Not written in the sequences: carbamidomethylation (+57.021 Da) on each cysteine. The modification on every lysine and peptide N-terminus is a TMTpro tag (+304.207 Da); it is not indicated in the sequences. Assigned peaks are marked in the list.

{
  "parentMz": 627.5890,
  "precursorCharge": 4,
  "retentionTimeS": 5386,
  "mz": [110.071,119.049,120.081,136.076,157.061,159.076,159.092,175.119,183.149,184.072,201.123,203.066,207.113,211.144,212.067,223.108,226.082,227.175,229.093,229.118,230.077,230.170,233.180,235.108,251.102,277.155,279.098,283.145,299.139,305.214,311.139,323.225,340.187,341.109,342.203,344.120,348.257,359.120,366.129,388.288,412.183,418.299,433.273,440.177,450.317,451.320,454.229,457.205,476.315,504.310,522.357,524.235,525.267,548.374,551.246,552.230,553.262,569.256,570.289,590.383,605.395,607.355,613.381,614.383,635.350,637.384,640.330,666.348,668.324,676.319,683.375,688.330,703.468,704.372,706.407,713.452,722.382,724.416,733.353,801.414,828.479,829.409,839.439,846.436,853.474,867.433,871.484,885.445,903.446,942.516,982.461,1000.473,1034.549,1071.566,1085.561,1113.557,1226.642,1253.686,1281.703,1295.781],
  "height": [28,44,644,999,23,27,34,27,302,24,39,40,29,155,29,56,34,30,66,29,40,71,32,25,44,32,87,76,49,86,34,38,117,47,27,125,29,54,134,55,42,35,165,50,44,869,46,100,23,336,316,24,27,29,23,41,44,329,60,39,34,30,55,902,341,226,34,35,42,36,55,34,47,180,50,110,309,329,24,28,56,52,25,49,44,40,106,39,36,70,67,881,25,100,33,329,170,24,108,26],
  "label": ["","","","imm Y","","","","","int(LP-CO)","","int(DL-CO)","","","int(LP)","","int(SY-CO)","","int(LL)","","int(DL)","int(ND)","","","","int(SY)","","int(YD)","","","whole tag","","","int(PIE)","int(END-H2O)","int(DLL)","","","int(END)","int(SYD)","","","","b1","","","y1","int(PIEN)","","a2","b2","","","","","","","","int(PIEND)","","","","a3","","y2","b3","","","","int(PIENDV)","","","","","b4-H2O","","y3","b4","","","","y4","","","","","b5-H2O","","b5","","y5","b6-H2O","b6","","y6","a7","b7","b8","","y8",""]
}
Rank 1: QAMSYDLLPIENDVYK [very high]
PTMs: only the fixed ones; Theoretical neutral mass: 2506.3275 Da; Mass error: -0.2 ppm; Matched intensity: 67%; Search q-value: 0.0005; Source protein: Syntaxin-binding protein 1 (Stxbp1, P61765); Residues: 250-265; Termini: one end was not made by the enzyme

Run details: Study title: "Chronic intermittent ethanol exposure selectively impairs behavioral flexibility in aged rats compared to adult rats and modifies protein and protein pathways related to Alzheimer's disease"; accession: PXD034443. The sample is from Rattus norvegicus. Recorded for this sample: material: hippocampus; time: young adult (8 weeks old at start); tmt mix: ethanol gavage and water gavage rats; fraction: 24. The protein sample was treated with trypsin for digestion. Data acquired on Q Exactive HF.